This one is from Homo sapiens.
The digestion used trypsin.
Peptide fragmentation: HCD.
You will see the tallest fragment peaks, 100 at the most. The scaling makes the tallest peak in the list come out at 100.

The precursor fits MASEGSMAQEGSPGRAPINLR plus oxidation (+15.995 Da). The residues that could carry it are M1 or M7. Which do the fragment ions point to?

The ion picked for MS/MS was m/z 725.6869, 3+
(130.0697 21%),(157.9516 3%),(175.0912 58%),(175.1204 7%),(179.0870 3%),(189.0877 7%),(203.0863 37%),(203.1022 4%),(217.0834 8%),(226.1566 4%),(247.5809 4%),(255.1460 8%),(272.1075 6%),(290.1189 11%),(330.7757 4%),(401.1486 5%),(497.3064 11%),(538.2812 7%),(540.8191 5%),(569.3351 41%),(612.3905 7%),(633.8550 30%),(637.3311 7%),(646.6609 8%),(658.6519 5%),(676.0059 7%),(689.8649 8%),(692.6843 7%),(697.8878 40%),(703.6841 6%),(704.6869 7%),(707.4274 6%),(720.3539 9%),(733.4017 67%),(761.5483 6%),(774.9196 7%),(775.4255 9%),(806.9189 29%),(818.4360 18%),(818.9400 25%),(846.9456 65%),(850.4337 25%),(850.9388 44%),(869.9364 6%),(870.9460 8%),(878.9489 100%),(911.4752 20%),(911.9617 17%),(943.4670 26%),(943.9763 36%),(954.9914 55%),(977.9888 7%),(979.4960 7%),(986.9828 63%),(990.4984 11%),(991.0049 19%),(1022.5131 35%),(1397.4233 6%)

Site = M7; peptide = MASEGSM[+15.9949]AQEGSPGRAPINLR. Looking at b2 at 203.0863, y17++ at 878.9489 and y19++ at 986.9828, the match is with M7, not with M1.

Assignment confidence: 99%
Identified fragments: a2 (175.0912), y1 (175.1204), internal SE-CO (189.0877), b2 (203.0863), internal SE (217.0834), b3-H2O (272.1075), b3 (290.1189), b4-H2O (401.1486), y9++ (497.3064), y10++ (540.8191), y11++ (569.3351), y5 (612.3905), y12++ (633.8550), y13++ (697.8878), y14++ (733.4017), y15-CH4SO++ (774.9196), y15-CH4SO++ isotope (775.4255), y15++ (806.9189), y16-CH4SO++ (818.4360), y16-CH4SO++ isotope (818.9400), y17-CH4SO++ (846.9456), y16++ (850.4337), y16++ isotope (850.9388), y17-H2O++ (869.9364), y17++ (878.9489), y18-CH4SO++ (911.4752), y18++ (943.4670), y18++ isotope (943.9763), y19-CH4SO++ (954.9914), y19-H2O++ (977.9888), y19++ (986.9828), y20++ (1022.5131)